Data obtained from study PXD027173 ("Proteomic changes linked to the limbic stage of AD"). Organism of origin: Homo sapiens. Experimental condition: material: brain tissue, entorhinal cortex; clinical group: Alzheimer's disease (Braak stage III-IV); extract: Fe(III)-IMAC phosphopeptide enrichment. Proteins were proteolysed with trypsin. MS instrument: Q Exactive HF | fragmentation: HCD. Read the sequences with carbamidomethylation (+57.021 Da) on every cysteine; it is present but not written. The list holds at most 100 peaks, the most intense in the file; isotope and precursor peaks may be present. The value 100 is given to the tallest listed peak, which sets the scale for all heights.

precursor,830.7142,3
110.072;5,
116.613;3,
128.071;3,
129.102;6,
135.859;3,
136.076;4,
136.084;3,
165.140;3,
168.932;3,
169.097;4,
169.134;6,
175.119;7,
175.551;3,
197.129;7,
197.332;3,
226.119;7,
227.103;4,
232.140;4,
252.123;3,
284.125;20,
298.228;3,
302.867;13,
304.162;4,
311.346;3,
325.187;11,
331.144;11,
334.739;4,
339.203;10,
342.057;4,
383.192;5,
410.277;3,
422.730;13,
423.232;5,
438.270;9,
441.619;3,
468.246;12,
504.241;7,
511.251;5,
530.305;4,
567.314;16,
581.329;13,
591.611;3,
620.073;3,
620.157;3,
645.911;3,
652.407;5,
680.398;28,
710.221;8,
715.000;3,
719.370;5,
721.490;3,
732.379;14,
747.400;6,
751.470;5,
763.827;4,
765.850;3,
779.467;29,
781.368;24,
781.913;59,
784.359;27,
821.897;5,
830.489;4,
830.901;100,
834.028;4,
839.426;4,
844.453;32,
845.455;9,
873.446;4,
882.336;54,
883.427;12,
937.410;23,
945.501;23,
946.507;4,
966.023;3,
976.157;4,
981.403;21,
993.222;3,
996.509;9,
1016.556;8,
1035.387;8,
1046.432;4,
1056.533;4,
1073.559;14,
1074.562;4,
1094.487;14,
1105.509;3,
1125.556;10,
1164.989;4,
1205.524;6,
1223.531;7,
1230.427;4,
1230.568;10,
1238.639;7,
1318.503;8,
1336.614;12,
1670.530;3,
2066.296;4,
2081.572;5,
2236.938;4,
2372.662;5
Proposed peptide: IGCPS[+79.9663]DPDLPADVQTPSSVELGR, 0.99
PTMs: phosphorylation on S5
Chemical formula: C101H165N28O41PS
Mass error: +2.5 ppm
Share of listed intensity explained: 20%
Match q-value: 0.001
Species: Homo sapiens
Specificity: one end was not made by the enzyme
Ions assigned: y1 at 175.12, y2 at 232.14, y7 at 747.40, y8 at 844.45, y8++ at 422.73, y9 at 945.50, y10 at 1073.56, b3 at 331.14, b6 at 710.22, b9 at 1035.39, b12 at 1318.50, y10-NH3 at 1056.53, y14-H2O++ at 719.37, b9-H3PO4 at 937.41, b11-H3PO4 at 1105.51, y8++ isotope at 423.23, y8 isotope at 845.46, y9 isotope at 946.51, y10 isotope at 1074.56